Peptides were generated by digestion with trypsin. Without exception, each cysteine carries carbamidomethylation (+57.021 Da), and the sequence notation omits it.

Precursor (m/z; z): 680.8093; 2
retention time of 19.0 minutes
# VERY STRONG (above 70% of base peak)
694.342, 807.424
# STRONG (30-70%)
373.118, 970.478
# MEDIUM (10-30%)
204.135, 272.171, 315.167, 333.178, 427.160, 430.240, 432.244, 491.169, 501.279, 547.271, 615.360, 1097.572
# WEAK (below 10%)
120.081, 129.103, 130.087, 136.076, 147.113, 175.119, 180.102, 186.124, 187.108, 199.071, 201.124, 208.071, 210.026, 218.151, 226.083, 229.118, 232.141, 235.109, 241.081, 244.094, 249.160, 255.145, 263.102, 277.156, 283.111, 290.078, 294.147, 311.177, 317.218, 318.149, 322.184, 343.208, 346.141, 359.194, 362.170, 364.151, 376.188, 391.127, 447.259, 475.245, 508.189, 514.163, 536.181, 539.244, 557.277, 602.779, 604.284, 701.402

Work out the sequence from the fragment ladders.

The uncharged mass of the precursor at m/z 680.8093 (2+) is 1359.604 Da.

y ladder as read from the C-terminus, with water plus a proton (19.018) as the base:
y1 147.113: +128.095 = K
y2 204.135: +57.022 = G
y3 333.178: +129.043 = E
y4 432.244: +99.066 = V
y5 547.271: +115.027 = D
y6 694.342: +147.071 = F
y7 807.424: +113.082 = L/I
y8 970.478: +163.054 = Y
The gap from the last y ion to the whole peptide (MH+) is 390.13, which corresponds to an unread stretch

From a start of one proton (1.007), the b ions read from the N-terminal end:
b2 244.094: +243.087 = possibly D + Q, or E + N, or G + W (order not shown)
b3 391.127: +147.033 = M(+15.99)

Putting the steps together: {243.087}M[Oxidation]YLFDVEGK. This is not a full sequence. Each L may be isoleucine.

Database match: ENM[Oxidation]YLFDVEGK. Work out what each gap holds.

- EN: calculated 243.086, observed 243.087
Peptide mass: 1359.602 Da (calculated).

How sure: 0.99
Matched peaks: y6 = 694.342, y7 = 807.424, b3-H2O = 373.118, y8 = 970.478, y5 = 547.271, y3-H2O = 315.167, y4 = 432.244, y2 = 204.135, y3 = 333.178, y1-H2O = 129.103, internal-LFD = 376.188, immonium Y = 136.076, b4-H2O = 536.181, b2 = 244.094, immonium F = 120.081, b3 = 391.127, b2-H2O = 226.083, y1 = 147.113, internal-VE-CO = 201.124, internal-FD = 263.102, y2-H2O = 186.124, internal-YL = 277.156, y1-NH3 = 130.087, internal-FDV = 362.170, y2-NH3 = 187.108, internal-YL-CO = 249.160, internal-FD-CO = 235.109, internal-VE = 229.118